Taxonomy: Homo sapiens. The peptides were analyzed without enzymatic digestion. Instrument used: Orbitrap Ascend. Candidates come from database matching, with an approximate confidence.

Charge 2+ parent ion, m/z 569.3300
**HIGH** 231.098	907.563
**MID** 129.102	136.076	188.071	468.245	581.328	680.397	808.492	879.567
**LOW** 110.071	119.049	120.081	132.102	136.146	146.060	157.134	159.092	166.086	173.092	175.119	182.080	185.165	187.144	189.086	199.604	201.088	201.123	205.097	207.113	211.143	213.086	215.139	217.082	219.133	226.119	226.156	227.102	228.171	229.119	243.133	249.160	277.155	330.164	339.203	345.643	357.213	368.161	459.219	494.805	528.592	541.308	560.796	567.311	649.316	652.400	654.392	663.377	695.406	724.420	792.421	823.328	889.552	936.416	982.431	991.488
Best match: TEVKGKLYSI 0.98
Modified residues: none
Molecular formula: C52H88N12O16
Calculated mass: 1136.6441 Da
Precursor mass error: +1.2 ppm
Bonds covered: 5 of 9
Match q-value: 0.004
Organism: Homo sapiens
Stretches of unproven order: T1-E2, G5-Y8
Ions assigned: 132.102 -> y1, 219.133 -> y2, 680.397 -> y6, 808.492 -> y7, 907.563 -> y8, 231.098 -> b2, 330.164 -> b3, 201.123 -> y2-H2O, 663.377 -> y6-NH3, 889.552 -> y8-H2O, 213.086 -> b2-H2O, 228.171 -> int VK, 229.119 -> int EV, 249.160 -> int LY-CO, 277.155 -> int LY, 339.203 -> int EVK-H2O, 357.213 -> int EVK, 136.076 -> imm. Y